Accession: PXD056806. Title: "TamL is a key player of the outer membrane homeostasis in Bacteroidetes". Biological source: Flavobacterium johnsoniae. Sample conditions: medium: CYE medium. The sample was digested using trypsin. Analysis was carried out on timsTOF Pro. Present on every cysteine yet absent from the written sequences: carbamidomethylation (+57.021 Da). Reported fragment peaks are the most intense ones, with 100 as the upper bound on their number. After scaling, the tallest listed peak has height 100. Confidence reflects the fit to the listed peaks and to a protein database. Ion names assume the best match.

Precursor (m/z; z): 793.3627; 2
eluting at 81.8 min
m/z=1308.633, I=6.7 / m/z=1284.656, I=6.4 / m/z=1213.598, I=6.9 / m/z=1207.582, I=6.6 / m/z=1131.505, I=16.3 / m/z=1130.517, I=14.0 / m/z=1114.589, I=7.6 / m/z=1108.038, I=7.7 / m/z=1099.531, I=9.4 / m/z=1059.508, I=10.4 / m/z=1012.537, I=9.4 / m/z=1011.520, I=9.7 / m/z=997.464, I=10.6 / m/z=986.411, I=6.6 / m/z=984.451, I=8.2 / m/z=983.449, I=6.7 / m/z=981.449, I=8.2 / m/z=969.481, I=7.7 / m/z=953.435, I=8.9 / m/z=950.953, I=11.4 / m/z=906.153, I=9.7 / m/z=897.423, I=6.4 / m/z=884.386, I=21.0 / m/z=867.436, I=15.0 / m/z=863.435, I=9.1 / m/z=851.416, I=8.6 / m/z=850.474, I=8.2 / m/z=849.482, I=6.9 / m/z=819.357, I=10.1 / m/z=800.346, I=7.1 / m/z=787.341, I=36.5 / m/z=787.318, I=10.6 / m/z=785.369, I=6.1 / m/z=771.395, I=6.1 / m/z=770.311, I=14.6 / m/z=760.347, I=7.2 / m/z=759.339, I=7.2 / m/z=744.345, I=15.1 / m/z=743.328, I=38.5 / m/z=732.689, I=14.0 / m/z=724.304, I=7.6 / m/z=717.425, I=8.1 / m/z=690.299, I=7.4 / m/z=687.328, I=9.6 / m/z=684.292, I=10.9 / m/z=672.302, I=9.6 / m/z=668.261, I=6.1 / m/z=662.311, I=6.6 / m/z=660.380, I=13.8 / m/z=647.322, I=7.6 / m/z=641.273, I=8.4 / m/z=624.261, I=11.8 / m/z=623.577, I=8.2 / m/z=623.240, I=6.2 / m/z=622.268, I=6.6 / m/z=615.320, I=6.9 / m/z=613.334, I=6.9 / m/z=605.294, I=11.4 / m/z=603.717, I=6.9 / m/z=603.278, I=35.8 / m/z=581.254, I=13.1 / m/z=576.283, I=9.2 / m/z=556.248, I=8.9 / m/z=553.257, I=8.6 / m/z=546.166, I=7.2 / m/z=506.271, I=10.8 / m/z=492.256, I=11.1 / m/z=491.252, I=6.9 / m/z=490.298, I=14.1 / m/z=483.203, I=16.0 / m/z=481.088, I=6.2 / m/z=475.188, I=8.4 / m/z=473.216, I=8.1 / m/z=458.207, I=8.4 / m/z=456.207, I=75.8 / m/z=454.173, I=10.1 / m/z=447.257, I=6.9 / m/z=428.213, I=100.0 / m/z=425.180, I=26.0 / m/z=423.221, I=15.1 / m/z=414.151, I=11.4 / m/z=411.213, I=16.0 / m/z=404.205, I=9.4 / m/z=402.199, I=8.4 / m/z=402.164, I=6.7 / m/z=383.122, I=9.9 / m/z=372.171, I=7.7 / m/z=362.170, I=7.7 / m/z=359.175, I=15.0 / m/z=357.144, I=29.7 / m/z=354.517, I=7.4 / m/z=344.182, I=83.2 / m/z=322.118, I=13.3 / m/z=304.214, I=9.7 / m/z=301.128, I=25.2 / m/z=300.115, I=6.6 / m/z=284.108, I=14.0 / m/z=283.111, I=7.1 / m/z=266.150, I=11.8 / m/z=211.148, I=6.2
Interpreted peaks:
344.182: y3 +PID
491.252: y4 +F
605.294: y5 +N
983.449: y9
1130.517: y10 +F
300.115: b3 +[Gln->pyro-Glu]-QST
357.144: b4 +G
456.207: b5 +V
603.278: b6 +F
672.302: b7-H2O
743.328: b8-H2O
428.213: a5
359.175: int. NFP
425.180: int. YNF
984.451: y9 13C
Ranked matches:
1) [Gln->pyro-Glu]-QSTGVFSAGYNFPID - 0.99
Formula: C73H100N16O24; Calculated mass: 1584.7096 Da; Precursor mass error: +0.8 ppm; Explained intensity: 36%; Bond coverage: 7 of 14; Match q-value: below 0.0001; Observed mass: 1584.711 Da